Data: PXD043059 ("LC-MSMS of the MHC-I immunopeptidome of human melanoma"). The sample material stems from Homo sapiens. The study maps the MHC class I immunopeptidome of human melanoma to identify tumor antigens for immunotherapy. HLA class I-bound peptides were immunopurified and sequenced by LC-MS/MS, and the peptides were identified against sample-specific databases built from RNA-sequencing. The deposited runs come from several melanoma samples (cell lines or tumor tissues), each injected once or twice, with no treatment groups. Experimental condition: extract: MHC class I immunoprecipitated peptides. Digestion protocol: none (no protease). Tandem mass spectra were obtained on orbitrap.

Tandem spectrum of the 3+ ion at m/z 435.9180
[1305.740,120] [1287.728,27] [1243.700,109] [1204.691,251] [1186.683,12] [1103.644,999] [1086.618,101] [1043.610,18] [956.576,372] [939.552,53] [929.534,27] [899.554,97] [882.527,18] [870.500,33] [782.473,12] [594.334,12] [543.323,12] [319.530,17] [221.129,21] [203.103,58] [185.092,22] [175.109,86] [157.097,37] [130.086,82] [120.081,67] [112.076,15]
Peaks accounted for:
120.081	imm. F
175.109	a2
185.092	b2-H2O
203.103	b2
319.530	y8+++
543.323	y9-H2O++
594.334	y10-NH3++
882.527	y7-NH3
899.554	y7
939.552	y8-NH3
956.576	y8
1086.618	y9-NH3
1103.644	y9
1186.683	y10-H2O
1204.691	y10
1305.740	prec
Best match: TTFGPKSQRKR
Estimated probability: 90%
Modified residues: none; Calculated mass: 1304.7313 Da; Intensity explained: 86%; Cleavages seen: 4 of 10; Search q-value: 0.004; Protein match: Nucleolar GTP-binding protein 2 (GNL2, Q13823); Neutral mass: 1304.732 Da; Order taken from the database: P5-R11